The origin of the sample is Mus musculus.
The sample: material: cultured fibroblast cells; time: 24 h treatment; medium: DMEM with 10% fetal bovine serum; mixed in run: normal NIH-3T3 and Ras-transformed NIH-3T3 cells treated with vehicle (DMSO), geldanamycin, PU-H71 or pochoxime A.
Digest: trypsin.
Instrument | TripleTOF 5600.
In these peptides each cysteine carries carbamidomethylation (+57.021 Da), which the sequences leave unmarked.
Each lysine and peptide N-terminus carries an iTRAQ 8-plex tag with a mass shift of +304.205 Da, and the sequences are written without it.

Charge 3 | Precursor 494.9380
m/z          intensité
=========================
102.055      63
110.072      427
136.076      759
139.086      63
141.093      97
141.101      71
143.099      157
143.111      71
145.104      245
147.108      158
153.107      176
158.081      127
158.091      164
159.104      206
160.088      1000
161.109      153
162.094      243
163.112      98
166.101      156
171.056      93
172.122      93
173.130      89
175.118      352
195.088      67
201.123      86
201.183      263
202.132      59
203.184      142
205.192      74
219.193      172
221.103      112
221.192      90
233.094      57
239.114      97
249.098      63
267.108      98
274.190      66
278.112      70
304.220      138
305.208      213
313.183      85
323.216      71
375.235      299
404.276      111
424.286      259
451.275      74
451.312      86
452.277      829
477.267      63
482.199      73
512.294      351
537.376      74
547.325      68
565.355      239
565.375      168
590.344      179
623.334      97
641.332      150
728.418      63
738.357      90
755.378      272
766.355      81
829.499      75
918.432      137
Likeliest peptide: FLYNEHTVR
Match confidence: 0.99
Could also be: none in contention
Chemical formula: C61[13C]7H103N18[15N]O18
Calculated mass: 1481.7934 Da
Explained intensity: 50%
Bond coverage: 8 of 8
Precursor neutral mass: 1481.792 Da
Labelled peaks: {"y1": 175.118, "y2": 274.190, "y3": 375.235, "y4": 512.294, "y5": 641.332, "y6": 755.378, "y7": 918.432, "b1": 452.277, "b2": 565.355, "b3": 728.418, "y1-NH3": 158.091, "y5-H2O": 623.334, "y6-NH3": 738.357, "a1": 424.286, "a2": 537.376, "internal TV": 201.123, "internal HT-H2O": 221.103, "internal HT": 239.114, "internal EH-H2O": 249.098, "internal EH": 267.108, "internal YN": 278.112, "internal NEHT": 482.199, "E immonium": 102.055, "H immonium": 110.072, "Y immonium": 136.076, "tag ion": 305.208}